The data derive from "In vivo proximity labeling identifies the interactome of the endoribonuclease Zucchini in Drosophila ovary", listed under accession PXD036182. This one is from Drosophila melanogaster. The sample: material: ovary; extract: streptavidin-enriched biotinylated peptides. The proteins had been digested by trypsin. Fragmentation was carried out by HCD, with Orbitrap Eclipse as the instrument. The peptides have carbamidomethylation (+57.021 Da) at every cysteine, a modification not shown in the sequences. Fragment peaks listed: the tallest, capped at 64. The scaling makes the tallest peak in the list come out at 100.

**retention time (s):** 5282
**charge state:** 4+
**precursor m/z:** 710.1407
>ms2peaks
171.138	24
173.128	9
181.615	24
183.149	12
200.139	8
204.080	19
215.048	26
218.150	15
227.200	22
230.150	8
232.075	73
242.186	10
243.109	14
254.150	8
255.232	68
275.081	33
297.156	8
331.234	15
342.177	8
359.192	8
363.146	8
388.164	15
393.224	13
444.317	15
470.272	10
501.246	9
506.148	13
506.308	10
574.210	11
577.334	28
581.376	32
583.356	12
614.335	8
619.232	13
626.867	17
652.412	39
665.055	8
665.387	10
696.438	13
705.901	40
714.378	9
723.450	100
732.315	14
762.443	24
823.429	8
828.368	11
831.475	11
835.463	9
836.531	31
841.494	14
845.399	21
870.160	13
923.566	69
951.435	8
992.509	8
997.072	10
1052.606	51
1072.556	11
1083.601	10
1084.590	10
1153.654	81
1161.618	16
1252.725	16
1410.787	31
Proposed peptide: ACNCLLLKVNQIGTVTESIAAHLLAK (0.99)
Modifications: only the fixed ones
Molecular formula: C123H213N35O37S2
Monoisotopic mass: 2836.5303 Da
Error: +1.2 ppm
Matched intensity: 73%
Cleavages seen: 20 of 25
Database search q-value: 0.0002
Source protein: Enolase (Eno, P15007)
Measured neutral mass: 2836.534 Da
Residues whose order the peaks leave open: A1-C2, K8-V9, N10-Q11, G13-T14, A25-K26
Fragment matches: 218.15: y2, 331.23: y3, 444.32: y4, 581.38: y5, 652.41: y6, 723.45: y7, 836.53: y8, 923.57: y9, 1052.61: y10, 1153.65: y11, 577.33: y11^2+, 1252.73: y12, 626.87: y12^2+, 1410.79: y14, 705.90: y14^2+, 762.44: y15^2+, 997.07: y19^2+, 665.06: y19^3+, 831.48: y23^3+, 232.08: b2, 506.15: b4, 619.23: b5, 732.32: b6, 845.40: b7, 1072.56: b9, 714.38: b12^2+, 200.14: y2-H2O, 828.37: b7-NH3, 992.51: b18-H2O^2+, 204.08: a2, 242.19: internal LK, 243.11: internal NQ, 275.08: internal CN, 342.18: internal VNQ, 359.19: internal GTVT, 388.16: internal NCL, 393.22: internal IAAH, 470.27: internal KVNQ, 501.25: internal NCLL, 665.39: y19^3+ M+1